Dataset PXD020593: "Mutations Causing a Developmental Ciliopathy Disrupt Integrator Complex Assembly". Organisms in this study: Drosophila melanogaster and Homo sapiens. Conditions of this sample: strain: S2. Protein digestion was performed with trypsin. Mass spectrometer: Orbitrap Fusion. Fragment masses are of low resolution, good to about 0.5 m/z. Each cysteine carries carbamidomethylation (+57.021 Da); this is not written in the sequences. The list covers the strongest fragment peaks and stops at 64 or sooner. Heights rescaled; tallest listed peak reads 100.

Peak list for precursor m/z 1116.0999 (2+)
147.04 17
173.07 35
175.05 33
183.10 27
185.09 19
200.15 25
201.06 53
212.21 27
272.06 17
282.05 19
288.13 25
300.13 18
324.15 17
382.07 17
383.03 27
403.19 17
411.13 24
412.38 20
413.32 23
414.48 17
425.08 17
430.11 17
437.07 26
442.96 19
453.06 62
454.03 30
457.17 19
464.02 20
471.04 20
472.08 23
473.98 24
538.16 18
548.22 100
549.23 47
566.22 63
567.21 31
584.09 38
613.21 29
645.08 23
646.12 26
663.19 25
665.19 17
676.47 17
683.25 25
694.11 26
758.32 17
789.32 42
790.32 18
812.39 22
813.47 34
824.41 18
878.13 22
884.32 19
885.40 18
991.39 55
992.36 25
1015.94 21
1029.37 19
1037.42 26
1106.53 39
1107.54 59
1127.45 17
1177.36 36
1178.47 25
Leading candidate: SIAQALVELEAN(deam)SDLKPYLR
Estimated probability: 0.95
Alternatives: n/a
Modifications: deamidation on N12 | Calculated monoisotopic mass: 2230.1845 Da | Precursor error: +0.3 ppm | Intensity explained: 55% | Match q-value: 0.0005 | Neutral mass: 2230.185 Da
Fragment matches: 548.22 -> y4; 566.22 -> b6-H2O; 453.06 -> b5-H2O; 991.39 -> y8; 201.06 -> b2; 549.23 -> y4 13C; 789.32 -> y6; 1106.53 -> y9; 584.09 -> b6; 1177.36 -> y10; 173.07 -> a2; 175.05 -> y1; 567.21 -> b6-H2O 13C; 383.03 -> b4-NH3; 183.10 -> b2-H2O; 1037.42 -> b10-NH3; 288.13 -> y2; 1178.47 -> y10 13C; 992.36 -> y8 13C; 683.25 -> b7; 812.39 -> b8; 1015.94 -> y18++; 471.04 -> b5; 824.41 -> y14++; 790.32 -> y6 13C; 272.06 -> b3; 676.47 -> y5; 665.19 -> b7-H2O; 382.07 -> b4-H2O